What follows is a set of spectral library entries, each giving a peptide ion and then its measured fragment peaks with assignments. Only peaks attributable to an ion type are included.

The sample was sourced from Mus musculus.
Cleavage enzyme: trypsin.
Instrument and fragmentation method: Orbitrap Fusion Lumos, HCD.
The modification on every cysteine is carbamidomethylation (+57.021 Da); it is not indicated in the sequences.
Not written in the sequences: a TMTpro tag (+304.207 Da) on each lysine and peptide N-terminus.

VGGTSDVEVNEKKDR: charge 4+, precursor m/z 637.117
175.119 90 y(1)
305.215 24 cleaved tag
376.288 19 a(1)
385.589 10 y(4)+++
404.283 44 b(1)
461.306 11 b(2)
499.639 25 y(7)+++
518.326 17 b(3)
575.678 67 y(9)+++
619.375 23 b(4)
632.614 10 precursor-H2O++++
632.864 20 precursor-NH3++++
633.115 16 precursor-NH3++++ isotope
690.910 15 y(6)-NH3++
699.423 24 y(6)++
714.729 17 y(14)+++
715.062 25 y(14)+++ isotope
748.960 18 y(7)++
791.112 44 b(14)+++
813.476 26 y(8)++
821.434 100 b(6)
863.012 23 y(9)++
920.520 19 y(10)++
964.039 18 y(11)++
1043.073 23 y(13)++
1049.545 24 b(8)
1063.074 15 y(14)-NH3++
1071.587 99 y(14)++
Chance of being right: 99%

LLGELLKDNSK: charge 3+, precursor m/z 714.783
305.215 91 cleaved tag
390.304 27 a(1)
418.299 75 b(1)
433.310 100 y(1)-H2O
451.320 43 y(1)
531.384 38 b(2)
538.354 18 y(2)
652.396 50 y(3)
717.449 39 b(4)
745.979 21 b(8)++
767.424 33 y(4)
806.477 20 y(9)++
830.533 30 b(5)
863.026 23 y(10)++
943.616 18 b(6)
Chance of being right: 99%

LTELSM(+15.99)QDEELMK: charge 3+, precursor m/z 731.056
227.066 6 internal DE-H2O
235.074 6 internal SM(+15.99)
244.093 7 internal QD
245.077 7 internal DE
259.092 10 internal EE
276.101 7 internal M(+15.99)Q
305.214 11 cleaved tag
356.109 6 internal DEE-H2O
363.133 6 internal SM(+15.99)Q
374.120 8 internal DEE
390.304 6 a(1)
391.128 7 internal M(+15.99)QD
418.298 24 b(1)
451.320 94 y(1)
478.160 5 internal SM(+15.99)QD
519.344 15 b(2)
582.361 100 y(2)
630.376 5 b(3)-H2O
648.389 62 b(3)
695.445 39 y(3)
733.479 11 a(4)
743.463 7 b(4)-H2O
761.473 75 b(4)
824.486 18 y(4)
830.493 23 b(5)-H2O
848.505 40 b(5)
931.542 7 b(6)-CH4SO
953.528 10 y(5)
977.533 12 b(6)-H2O
995.536 24 b(6)
1068.556 9 y(6)
1123.597 10 b(7)
1238.621 5 b(8)
Chance of being right: 99%

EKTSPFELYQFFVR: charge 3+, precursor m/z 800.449
101.071 21 immonium Q
120.081 65 immonium F
136.076 31 immonium Y
175.119 100 y(1)
305.215 70 cleaved tag
374.171 23 internal PFE
434.258 46 b(1)
484.309 27 b(3)++
527.824 37 b(4)++
568.325 22 y(4)
649.882 33 b(6)++
714.403 76 b(7)++
770.948 49 b(8)++
859.450 42 y(6)
972.532 67 y(7)
1101.580 24 y(8)
1345.700 91 y(10)
1432.733 28 y(11)
1433.729 37 y(11) isotope
1533.785 26 y(12)
1534.780 29 y(12) isotope
Chance of being right: 99%